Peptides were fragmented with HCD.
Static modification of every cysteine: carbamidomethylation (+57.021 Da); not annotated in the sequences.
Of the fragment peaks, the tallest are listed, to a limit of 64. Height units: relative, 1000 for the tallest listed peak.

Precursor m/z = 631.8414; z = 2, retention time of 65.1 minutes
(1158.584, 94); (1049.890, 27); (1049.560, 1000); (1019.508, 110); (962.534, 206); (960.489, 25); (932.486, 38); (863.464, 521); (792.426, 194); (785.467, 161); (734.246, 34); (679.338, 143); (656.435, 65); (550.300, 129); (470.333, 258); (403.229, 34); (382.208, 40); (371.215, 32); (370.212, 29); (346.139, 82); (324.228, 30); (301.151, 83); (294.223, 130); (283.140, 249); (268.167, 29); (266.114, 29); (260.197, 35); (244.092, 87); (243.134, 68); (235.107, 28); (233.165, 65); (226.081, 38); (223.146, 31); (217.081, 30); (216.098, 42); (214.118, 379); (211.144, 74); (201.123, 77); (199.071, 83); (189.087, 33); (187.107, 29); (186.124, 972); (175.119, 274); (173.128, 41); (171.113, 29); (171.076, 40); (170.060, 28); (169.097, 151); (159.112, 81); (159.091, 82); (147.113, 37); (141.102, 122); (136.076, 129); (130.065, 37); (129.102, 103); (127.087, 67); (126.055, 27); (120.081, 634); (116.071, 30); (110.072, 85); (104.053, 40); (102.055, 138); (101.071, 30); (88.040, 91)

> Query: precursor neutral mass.
1261.668 Da, where the mass equals 2 times (m/z − 1.00728).

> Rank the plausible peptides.
NVSVALEFLDR
Confidence: confident, 99%

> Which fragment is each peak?
ion	m/z
y1	175.119
y3	403.229
y4	550.300
y5	679.338
y6	792.426
y7	863.464
y8	962.534
y9	1049.560
b2	214.118
b3	301.151
b3-H2O	283.140
b4-H2O	382.208
a2	186.124
internal VS-CO	159.112
internal VS-H2O	169.097
internal VA	171.113
internal VS	187.107
internal LE	243.134
imm(D)	88.040
imm(E)	102.055
imm(F)	120.081

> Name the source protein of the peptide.
Filamin-A (FLNA, P21333), residues 106 to 116 (not unique: other genes encoding it, 1).